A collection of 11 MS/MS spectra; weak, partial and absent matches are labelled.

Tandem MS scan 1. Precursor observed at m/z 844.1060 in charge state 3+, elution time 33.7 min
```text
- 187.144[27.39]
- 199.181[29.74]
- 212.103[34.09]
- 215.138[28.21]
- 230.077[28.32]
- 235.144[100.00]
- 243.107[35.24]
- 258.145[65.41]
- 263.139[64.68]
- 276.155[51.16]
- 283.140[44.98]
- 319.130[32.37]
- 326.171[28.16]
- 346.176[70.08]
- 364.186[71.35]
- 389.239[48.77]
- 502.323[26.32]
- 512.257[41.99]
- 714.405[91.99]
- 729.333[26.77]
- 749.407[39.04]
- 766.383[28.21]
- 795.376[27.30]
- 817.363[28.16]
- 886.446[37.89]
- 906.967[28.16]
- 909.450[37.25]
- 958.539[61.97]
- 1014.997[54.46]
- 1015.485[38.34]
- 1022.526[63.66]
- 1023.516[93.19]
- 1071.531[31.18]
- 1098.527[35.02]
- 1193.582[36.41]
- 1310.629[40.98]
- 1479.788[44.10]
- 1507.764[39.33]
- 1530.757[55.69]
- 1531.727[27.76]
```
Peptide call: unknown
Observed mass: 2529.296 Da

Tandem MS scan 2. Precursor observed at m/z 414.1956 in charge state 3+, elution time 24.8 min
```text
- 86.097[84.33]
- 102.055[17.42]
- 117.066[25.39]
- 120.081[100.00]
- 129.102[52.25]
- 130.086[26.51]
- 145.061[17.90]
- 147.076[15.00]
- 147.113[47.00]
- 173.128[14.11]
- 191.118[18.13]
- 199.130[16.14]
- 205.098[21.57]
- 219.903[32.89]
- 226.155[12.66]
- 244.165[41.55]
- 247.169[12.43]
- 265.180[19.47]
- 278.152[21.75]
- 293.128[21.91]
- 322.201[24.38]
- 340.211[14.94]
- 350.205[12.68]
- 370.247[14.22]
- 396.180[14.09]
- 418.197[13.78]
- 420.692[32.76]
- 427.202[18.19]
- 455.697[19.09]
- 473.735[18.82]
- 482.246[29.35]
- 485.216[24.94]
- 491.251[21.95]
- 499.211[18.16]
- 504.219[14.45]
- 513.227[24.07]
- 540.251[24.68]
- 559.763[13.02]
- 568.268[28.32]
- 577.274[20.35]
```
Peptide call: SGDSALVSLEPK and a calcium ion in place of two protons (+37.947 Da), position not fixed by the fragments
Reliability: 0.40
Observed mass: 1239.565 Da
Fragment matches: 147.113 -> y1, 244.165 -> y2, 491.251 -> y9++, 577.274 -> y11++, 145.061 -> b2, 129.102 -> y1-H2O, 130.086 -> y1-NH3, 226.155 -> y2-H2O, 482.246 -> y9-H2O++, 540.251 -> y10-NH3++, 568.268 -> y11-H2O++, 513.227 -> b6-H2O, 117.066 -> a2, 86.097 -> imm. L/I

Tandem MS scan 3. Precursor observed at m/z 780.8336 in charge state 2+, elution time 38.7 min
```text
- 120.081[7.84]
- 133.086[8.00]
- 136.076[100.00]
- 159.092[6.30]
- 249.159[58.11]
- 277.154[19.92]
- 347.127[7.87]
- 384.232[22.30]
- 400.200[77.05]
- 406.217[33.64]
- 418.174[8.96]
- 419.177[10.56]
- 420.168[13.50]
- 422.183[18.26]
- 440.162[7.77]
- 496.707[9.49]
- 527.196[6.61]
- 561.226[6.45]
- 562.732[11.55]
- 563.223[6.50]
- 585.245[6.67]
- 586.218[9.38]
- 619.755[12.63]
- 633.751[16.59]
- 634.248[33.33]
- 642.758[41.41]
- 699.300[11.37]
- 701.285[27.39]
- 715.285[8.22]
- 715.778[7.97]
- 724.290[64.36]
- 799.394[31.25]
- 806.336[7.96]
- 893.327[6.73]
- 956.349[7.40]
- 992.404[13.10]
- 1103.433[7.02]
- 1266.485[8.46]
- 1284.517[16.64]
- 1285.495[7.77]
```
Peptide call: YLYEGEYPVNYL + a calcium ion in place of two protons (+37.947 Da) (site open)
Reliability: 0.40
Observed mass: 1559.653 Da
Fragment matches: 992.404 -> y8, 1284.517 -> y10, 277.154 -> b2, 956.349 -> b7, 1266.485 -> b10, 1103.433 -> y9-H2O, 249.159 -> a2, 136.076 -> imm. Y

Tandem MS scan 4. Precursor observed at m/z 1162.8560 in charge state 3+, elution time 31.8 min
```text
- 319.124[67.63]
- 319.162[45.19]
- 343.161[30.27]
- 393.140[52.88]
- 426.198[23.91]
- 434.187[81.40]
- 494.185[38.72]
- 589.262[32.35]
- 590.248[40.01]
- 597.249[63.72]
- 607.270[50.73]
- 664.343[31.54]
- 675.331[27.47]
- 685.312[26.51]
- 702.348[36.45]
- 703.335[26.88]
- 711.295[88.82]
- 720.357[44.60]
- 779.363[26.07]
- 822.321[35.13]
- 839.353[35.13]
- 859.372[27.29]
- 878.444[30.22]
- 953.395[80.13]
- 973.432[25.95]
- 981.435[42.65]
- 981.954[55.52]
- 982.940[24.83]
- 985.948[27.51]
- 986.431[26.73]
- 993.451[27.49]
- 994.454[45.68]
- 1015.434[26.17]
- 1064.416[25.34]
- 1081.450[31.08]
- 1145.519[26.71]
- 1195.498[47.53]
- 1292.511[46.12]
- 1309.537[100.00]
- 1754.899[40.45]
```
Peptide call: ITYNDLIDNTITNNNDNNINNQNQNYDDGK as its M+2 isotope
Reliability: 0.60
Could also be: ITYNDLIDN[Deamidated]TITNNNDNNINNQNQNYDDGK as its M+1 isotope (0.05); ITYNDLIDNTITNNN[Deamidated]DNNINNQNQNYDDGK as its M+1 isotope (0.05); ITYNDLIDNTITNNNDN[Deamidated]NINNQNQNYDDGK as its M+1 isotope (0.05)
A deamidated peptide is hard to tell from a heavier isotope of the unmodified one.
Observed mass: 3485.546 Da (M+2 peak)
Fragment matches for the first candidate: 319.162 -> y3, 434.187 -> y4, 597.249 -> y5, 711.295 -> y6, 839.353 -> y7, 953.395 -> y8, 1081.450 -> y9, 1195.498 -> y10, 1309.537 -> y11, 607.270 -> b5, 720.357 -> b6, 822.321 -> y7-NH3, 1064.416 -> y9-NH3, 1292.511 -> y11-NH3, 589.262 -> b5-H2O, 590.248 -> b5-NH3, 702.348 -> b6-H2O, 703.335 -> b6-NH3, 343.161 -> NDL internal, 393.140 -> YND internal, 494.185 -> TYND internal

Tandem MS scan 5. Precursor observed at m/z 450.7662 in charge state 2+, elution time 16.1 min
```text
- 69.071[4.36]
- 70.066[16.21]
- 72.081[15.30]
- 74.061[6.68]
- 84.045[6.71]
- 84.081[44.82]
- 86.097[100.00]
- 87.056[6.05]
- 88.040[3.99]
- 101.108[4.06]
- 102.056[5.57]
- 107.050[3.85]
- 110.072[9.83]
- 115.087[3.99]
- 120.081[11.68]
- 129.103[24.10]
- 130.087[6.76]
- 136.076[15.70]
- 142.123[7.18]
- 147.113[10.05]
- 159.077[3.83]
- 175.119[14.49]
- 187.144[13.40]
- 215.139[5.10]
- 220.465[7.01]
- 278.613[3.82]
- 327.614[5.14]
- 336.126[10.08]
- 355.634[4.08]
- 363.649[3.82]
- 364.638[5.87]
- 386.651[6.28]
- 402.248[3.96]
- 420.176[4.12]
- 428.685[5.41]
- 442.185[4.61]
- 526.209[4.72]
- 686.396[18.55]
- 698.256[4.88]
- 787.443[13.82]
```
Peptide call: unidentified
Observed mass: 899.518 Da

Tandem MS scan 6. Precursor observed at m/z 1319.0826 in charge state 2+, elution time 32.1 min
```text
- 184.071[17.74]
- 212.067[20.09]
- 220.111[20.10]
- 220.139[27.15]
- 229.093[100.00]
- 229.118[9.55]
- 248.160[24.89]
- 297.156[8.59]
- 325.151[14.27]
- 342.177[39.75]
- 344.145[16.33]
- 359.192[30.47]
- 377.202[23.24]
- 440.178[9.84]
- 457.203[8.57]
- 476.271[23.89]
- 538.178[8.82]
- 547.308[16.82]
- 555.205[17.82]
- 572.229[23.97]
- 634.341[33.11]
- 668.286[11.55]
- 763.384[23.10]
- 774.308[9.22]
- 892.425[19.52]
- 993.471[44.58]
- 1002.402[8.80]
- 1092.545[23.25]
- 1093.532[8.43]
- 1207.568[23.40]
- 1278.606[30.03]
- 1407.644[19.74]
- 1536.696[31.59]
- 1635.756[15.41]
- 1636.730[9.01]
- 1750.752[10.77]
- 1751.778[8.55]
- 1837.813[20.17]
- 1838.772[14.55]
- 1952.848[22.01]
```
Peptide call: no confident match
Observed mass: 2636.151 Da

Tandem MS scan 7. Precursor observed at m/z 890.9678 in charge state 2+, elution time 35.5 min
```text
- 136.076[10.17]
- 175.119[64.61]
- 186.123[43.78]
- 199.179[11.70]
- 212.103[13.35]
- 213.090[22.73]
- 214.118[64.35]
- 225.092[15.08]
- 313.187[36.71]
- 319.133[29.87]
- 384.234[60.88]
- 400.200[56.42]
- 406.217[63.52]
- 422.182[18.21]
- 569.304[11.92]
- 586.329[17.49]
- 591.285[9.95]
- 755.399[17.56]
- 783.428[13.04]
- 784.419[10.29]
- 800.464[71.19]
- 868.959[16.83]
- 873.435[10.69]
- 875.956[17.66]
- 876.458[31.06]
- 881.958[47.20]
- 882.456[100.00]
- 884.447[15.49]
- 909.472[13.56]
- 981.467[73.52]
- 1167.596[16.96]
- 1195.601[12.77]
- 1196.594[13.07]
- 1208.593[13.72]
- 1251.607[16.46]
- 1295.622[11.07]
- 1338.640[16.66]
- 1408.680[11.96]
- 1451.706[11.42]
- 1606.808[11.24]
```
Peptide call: NVVLSPFSDTIPNLSR, carrying a sodium ion in place of a proton (+21.982 Da) at an undetermined site
Reliability: 0.40
Observed mass: 1779.921 Da
Fragment matches: 175.119 -> y1, 586.329 -> y5, 800.464 -> y7, 214.118 -> b2, 313.187 -> b3, 981.467 -> b9, 1195.601 -> b11, 1606.808 -> b15, 569.304 -> y5-NH3, 783.428 -> y7-NH3, 1251.607 -> y11-NH3, 1338.640 -> y12-NH3, 1451.706 -> y13-NH3, 186.123 -> a2, 1167.596 -> a11, 881.958 -> prec-H2O++, 882.456 -> prec-NH3++, 212.103 -> PN internal

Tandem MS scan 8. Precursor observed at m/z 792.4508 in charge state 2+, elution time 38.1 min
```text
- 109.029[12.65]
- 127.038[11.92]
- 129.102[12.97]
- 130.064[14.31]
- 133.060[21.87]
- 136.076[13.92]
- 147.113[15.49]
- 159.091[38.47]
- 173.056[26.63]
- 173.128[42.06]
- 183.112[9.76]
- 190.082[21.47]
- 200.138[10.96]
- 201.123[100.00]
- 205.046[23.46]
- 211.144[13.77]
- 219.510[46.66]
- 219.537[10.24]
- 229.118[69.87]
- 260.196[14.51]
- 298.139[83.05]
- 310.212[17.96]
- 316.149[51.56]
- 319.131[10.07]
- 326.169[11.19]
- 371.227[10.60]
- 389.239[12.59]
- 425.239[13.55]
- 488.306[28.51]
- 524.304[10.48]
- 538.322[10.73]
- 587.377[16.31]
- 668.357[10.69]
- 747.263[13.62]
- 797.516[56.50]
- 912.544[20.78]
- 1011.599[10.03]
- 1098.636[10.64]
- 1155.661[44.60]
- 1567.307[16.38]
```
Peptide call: no confident match
Observed mass: 1582.887 Da

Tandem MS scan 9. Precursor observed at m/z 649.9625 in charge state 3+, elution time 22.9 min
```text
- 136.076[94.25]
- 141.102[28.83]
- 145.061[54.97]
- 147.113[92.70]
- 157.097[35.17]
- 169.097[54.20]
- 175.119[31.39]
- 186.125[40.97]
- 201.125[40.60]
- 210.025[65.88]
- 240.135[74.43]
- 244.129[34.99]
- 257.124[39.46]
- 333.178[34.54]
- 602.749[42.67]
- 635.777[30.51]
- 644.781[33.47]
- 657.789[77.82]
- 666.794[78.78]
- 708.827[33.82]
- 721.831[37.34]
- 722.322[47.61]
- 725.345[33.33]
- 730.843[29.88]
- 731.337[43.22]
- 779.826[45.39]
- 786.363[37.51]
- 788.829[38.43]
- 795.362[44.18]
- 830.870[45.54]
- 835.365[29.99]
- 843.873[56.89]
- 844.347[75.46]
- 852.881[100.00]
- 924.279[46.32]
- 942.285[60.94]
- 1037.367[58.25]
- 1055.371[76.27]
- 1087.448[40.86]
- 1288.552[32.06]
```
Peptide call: SGVDEKPMIEVTYQGEK + a calcium ion in place of two protons (+37.947 Da) (site open)
Reliability: 0.90
Observed mass: 1946.866 Da
Fragment matches: 147.113 -> y1, 333.178 -> y3, 725.345 -> y6, 666.794 -> y11++, 730.843 -> y12++, 795.362 -> y13++, 852.881 -> y14++, 145.061 -> b2, 244.129 -> b3, 657.789 -> y11-H2O++, 721.831 -> y12-H2O++, 722.322 -> y12-NH3++, 786.363 -> y13-H2O++, 843.873 -> y14-H2O++, 157.097 -> GV internal, 201.125 -> VT internal, 136.076 -> imm. Y

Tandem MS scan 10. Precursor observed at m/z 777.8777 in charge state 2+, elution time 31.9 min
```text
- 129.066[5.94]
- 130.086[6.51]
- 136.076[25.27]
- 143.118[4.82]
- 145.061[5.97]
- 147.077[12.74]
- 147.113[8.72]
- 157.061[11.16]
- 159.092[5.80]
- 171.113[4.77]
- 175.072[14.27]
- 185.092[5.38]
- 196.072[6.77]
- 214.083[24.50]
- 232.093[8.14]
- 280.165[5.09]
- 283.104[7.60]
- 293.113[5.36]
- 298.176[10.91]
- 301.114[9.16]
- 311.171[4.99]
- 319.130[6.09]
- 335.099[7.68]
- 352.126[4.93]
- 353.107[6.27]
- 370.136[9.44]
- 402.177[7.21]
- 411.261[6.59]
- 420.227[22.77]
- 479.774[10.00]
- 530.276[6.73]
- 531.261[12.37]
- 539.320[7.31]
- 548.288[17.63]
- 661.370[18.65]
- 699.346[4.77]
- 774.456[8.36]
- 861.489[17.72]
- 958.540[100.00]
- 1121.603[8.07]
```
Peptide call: SSGSS[Formyl]YPSLLQC[Carbamidomethyl]LK
Reliability: 0.85
Observed mass: 1553.741 Da
Fragment matches: 147.113 -> y1, 420.227 -> y3, 548.288 -> y4, 661.370 -> y5, 774.456 -> y6, 861.489 -> y7, 958.540 -> y8, 479.774 -> y8++, 1121.603 -> y9, 175.072 -> b2, 232.093 -> b3, 130.086 -> y1-NH3, 530.276 -> y4-H2O, 531.261 -> y4-NH3, 157.061 -> b2-H2O, 214.083 -> b3-H2O, 301.114 -> b4-H2O, 147.077 -> a2, 145.061 -> SG internal, 185.092 -> PS internal, 280.165 -> PSL-H2O internal, 298.176 -> PSL internal, 411.261 -> PSLL internal, 539.320 -> PSLLQ internal, 699.346 -> PSLLQC[Carbamidomethyl] internal, 136.076 -> imm. Y

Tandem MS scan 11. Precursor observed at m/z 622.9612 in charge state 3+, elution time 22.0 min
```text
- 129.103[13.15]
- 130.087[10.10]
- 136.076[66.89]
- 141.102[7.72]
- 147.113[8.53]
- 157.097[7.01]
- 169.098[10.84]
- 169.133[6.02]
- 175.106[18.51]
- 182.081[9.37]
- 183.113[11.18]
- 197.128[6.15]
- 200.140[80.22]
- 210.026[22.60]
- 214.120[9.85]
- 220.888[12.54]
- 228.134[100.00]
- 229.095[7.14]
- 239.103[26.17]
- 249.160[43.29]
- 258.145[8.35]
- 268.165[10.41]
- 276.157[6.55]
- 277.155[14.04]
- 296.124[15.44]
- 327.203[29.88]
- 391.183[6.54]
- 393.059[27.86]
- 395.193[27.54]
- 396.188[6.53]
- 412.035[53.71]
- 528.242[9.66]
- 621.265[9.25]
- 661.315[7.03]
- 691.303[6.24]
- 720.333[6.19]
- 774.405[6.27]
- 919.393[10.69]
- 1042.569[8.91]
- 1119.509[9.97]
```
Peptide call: LYLNNESLNNYHDEK as its M+1 isotope
Reliability: 0.95
Observed mass: 1865.862 Da (M+1 peak)
Fragment matches: 147.113 -> y1, 276.157 -> y2, 391.183 -> y3, 528.242 -> y4, 691.303 -> y5, 919.393 -> y7, 1119.509 -> y9, 277.155 -> b2, 129.103 -> y1-H2O, 130.087 -> y1-NH3, 258.145 -> y2-H2O, 249.160 -> a2, 136.076 -> imm. Y

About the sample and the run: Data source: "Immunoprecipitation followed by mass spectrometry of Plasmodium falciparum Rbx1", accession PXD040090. Organism(s): Plasmodium falciparum 3D7. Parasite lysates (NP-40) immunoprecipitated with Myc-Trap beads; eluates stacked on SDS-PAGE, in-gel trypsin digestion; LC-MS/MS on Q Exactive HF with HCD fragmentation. Recorded for this sample: genotype: episomal PfRbx1-myc expression; treatment: Myc-Trap immunoprecipitation; extract: anti-Myc immunoprecipitate eluate. Proteins were cut into peptides with trypsin. Fragmentation: HCD; instrument: Q Exactive HF.